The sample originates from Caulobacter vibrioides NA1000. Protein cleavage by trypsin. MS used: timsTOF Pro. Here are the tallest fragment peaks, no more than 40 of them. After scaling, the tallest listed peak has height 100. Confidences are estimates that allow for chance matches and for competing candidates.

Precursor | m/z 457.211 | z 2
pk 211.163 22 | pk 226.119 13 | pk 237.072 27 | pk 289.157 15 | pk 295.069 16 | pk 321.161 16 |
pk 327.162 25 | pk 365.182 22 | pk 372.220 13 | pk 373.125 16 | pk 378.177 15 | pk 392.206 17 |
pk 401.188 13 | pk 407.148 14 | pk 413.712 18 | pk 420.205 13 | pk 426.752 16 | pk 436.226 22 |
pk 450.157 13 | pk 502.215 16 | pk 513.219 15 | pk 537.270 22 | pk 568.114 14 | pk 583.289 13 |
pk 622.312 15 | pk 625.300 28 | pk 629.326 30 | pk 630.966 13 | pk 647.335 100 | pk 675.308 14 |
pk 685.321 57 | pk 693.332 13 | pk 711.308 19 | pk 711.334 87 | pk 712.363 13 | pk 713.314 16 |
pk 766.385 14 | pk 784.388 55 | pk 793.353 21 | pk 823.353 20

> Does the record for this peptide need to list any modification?
Yes, list oxidation on M8.

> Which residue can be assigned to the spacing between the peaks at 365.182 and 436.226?
The gap comes to 71.044. The residue that fits is alanine (A), residue mass 71.037.

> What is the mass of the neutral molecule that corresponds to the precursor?
912.407 Da; that is (m/z − 1.00728) times 2.

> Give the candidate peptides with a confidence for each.
AMSSTAAM[Oxidation]K 99%

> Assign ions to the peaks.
{"365.182": "y3", "436.226": "y4", "537.270": "y5", "711.334": "y7", "647.335": "y7-CH4SO", "693.332": "y7-H2O"}

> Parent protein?
UDP-N-acetylglucosamine 4,6-dehydratase (CCNA_00233, A0A0H3C4S3), residues 255 to 263.

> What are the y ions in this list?
y3, y4, y5 and y7.

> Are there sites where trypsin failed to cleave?
It has none.

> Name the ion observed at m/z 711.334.
The peak at m/z 711.334 is assigned to y7, which represents the last 7 residues (SSTAAMK), charge 1+.